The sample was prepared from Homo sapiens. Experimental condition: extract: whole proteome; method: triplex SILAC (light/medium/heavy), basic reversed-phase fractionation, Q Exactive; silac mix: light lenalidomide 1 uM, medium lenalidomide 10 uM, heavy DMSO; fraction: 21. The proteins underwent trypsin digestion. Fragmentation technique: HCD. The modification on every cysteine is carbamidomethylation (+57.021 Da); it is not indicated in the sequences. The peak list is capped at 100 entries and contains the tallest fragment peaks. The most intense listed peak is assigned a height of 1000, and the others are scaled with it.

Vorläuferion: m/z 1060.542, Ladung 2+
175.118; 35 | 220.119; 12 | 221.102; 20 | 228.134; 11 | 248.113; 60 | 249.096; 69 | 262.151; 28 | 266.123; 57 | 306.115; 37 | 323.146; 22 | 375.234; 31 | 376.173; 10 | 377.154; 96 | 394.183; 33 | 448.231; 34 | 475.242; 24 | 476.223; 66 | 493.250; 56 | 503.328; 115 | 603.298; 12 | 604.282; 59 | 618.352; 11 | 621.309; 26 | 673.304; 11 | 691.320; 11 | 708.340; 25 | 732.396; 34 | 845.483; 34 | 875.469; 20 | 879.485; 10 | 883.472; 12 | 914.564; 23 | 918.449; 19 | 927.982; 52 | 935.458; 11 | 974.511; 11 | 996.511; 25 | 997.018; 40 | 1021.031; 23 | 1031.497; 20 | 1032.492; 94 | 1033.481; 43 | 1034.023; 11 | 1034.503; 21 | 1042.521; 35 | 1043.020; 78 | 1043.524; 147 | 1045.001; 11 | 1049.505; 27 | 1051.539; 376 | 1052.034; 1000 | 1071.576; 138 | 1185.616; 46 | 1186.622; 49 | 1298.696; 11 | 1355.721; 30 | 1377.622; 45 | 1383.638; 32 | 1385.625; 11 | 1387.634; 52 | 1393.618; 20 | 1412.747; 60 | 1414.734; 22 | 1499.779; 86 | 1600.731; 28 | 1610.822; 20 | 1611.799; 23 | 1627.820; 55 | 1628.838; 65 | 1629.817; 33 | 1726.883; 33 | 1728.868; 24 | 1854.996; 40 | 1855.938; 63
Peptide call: QHGAVQSGGLNPELNDKLSR 0.99
Modifications: none; Formula: C88H146N30O31; Theoretical neutral mass: 2119.0770 Da; Explained intensity: 77%; Backbone bonds with an ion: 19 of 19; Protein: Zinc finger transcription factor Trps1 (TRPS1, Q9UHF7); Taxon: Homo sapiens; Measured neutral mass: 2119.069 Da; Residues the ladder does not order: none
Peak identities: precursor-NH3++ = 1052.034; precursor-H2O++ = 1051.539; y_9+ = 1071.576; y_4+ = 503.328; b_4-NH3+ = 377.154; b_11-NH3+ = 1032.492; y_14+ = 1499.779; b_2-NH3+ = 249.096; b_5-NH3+ = 476.223; y_13+ = 1412.747; b_2-H2O+ = 248.113; b_6-NH3+ = 604.282; b_2+ = 266.123; b_5+ = 493.250; y_15+ = 1627.820; y_18++ = 927.982; y_10+ isotope = 1186.622; y_10+ = 1185.616; y_19++ isotope = 997.018; b_3-NH3+ = 306.115; y_1+ = 175.118; y_6+ = 732.396; y_7+ = 845.483; b_4+ = 394.183; y_16+ = 1726.883; y_3+ = 375.234; y_12+ = 1355.721; y_2+ = 262.151; b_16-NH3+ = 1600.731; b_11+ = 1049.505; b_6+ = 621.309; y_19++ = 996.511; b_7+ = 708.340; b_5-H2O+ = 475.242; b_3+ = 323.146; y_15-NH3+ = 1610.822; b_11-H2O+ = 1031.497; b_10-NH3+ = 918.449; b_6-H2O+ = 603.298; y_8+ = 974.511; b_7-NH3+ = 691.320; int(VQ) = 228.134; y_11+ = 1298.696; y_5+ = 618.352; b_10+ = 935.458; b_4-H2O+ = 376.173